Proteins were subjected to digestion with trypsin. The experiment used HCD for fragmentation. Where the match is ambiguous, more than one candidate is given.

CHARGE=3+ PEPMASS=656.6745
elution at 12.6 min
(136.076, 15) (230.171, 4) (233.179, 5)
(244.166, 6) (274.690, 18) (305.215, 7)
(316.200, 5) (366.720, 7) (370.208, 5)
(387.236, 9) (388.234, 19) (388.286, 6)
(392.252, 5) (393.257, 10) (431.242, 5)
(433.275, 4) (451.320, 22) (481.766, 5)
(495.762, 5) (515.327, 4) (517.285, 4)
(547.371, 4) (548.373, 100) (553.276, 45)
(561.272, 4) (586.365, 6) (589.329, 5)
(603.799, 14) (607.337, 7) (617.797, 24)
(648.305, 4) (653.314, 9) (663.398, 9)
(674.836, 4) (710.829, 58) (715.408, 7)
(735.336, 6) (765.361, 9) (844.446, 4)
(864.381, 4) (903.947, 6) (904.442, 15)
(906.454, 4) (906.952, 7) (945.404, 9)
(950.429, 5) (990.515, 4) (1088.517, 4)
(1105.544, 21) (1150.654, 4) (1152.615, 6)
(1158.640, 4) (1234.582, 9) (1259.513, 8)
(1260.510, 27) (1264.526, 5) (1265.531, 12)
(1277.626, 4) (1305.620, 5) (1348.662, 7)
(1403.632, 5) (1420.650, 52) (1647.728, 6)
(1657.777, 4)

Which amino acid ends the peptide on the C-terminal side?
K = lysine.

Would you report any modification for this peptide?
Yes, it carries a TMTpro tag on the N-terminus and a TMTpro tag on K12.

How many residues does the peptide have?
A total of 12 residues.

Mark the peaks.
y1 451.320
y2 548.373
y2(2+) 274.690
y3 663.398
b4(2+) 366.720
b5(2+) 431.242
b6 990.515
b6(2+) 495.762
b7 1105.544
b7(2+) 553.276
b8 1234.582
b8(2+) 617.797
b9 1305.620
b9(2+) 653.314
b10 1420.650
b10(2+) 710.829
b2-NH3 515.327
b3-NH3 586.365
b4-NH3 715.408
b5-NH3 844.446
b7-NH3 1088.517
b10-NH3 1403.632
a9 1277.626
cleaved tag 305.215

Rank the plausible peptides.
[+304.2071]-RAAEEEDEADPK[+304.2071] (secure)

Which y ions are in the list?
y1, y2 and y3.